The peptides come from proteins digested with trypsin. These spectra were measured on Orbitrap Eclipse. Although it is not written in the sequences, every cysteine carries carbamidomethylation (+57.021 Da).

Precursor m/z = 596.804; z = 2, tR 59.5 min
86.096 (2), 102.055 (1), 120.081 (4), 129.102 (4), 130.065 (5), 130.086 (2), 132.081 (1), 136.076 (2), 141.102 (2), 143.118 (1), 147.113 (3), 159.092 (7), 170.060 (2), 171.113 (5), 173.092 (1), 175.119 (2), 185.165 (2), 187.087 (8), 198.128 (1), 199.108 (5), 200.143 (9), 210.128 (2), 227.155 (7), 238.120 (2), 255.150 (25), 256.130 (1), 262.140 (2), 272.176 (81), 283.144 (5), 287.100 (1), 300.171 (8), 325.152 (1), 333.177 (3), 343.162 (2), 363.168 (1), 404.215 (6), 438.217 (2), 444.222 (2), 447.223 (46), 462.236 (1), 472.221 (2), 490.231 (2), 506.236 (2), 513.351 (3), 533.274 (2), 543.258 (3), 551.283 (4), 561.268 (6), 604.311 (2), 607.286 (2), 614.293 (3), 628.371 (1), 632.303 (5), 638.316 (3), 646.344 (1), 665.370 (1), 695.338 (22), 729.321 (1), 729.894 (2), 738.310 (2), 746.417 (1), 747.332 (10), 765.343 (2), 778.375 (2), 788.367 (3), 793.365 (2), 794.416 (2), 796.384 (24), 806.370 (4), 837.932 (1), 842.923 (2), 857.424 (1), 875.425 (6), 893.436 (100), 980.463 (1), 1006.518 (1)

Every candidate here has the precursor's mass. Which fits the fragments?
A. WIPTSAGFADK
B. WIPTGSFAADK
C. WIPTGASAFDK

It's B: WIPTGSFAADK. b and y ions matched to peaks: 9 for A, 12 for B and 9 for C.

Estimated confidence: very high
What each peak is: 893.436 is y9; 272.176 is a2; 447.223 is y9++; 796.384 is y8; 695.338 is y7; 300.171 is b2; 159.092 is imm(W); 875.425 is y9-H2O; 404.215 is y4; 561.268 is PTGSFA internal; 171.113 is PT-CO internal; 199.108 is PT internal; 129.102 is y1-H2O; 120.081 is imm(F); 551.283 is y5; 147.113 is y1; 333.177 is y3; 638.316 is y6; 262.140 is y2; 533.274 is y5-H2O; 343.162 is PTGS internal; 438.217 is y9-H2O++; 490.231 is PTGSF internal; 778.375 is y8-H2O; 86.096 is imm(L/I); 238.120 is PTG-H2O internal; 130.086 is y1-NH3; 1006.518 is y10; 363.168 is GSFA internal; 256.130 is PTG internal